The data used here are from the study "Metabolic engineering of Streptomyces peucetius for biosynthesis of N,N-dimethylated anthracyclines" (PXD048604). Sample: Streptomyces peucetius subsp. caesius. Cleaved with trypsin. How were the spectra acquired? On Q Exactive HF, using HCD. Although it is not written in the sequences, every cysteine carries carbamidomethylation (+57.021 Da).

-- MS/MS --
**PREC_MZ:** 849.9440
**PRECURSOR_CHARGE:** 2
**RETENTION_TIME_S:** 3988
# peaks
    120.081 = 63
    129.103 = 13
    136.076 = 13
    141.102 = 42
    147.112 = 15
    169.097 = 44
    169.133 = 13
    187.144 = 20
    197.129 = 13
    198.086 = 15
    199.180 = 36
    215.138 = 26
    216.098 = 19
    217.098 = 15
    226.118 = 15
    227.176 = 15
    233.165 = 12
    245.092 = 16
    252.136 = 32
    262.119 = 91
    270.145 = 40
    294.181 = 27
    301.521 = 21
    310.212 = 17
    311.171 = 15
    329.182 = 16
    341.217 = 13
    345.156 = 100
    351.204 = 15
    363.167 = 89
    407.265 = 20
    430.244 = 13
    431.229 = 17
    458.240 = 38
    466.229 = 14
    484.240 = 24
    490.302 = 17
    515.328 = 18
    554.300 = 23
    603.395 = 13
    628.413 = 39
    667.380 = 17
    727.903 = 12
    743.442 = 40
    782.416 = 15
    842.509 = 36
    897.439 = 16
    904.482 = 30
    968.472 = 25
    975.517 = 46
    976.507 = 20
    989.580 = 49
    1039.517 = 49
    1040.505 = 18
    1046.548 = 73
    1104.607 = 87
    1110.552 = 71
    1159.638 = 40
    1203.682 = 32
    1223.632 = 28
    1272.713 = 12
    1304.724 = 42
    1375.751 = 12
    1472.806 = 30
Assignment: FNTLLAAADDLM[Oxidation]LFK (99%)
Mods: oxidation on M12 | Molecular formula: C78H123N17O23S | Theoretical neutral mass: 1697.8698 Da | Mass error: +2.1 ppm | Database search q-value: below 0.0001
Peak assignments: 147.11 = y1 | 294.18 = y2 | 407.27 = y3 | 554.30 = y4 | 667.38 = y5 | 782.42 = y6 | 897.44 = y7 | 968.47 = y8 | 1039.52 = y9 | 1110.55 = y10 | 1223.63 = y11 | 262.12 = b2 | 363.17 = b3 | 129.10 = y1-H2O | 490.30 = y4-CH4SO | 904.48 = y8-CH4SO | 975.52 = y9-CH4SO | 1046.55 = y10-CH4SO | 1159.64 = y11-CH4SO | 1272.71 = y12-CH4SO | 245.09 = b2-NH3 | 345.16 = b3-H2O | 458.24 = b4-H2O | 311.17 = int(NTL-H2O) | 329.18 = int(NTL) | 120.08 = imm(F)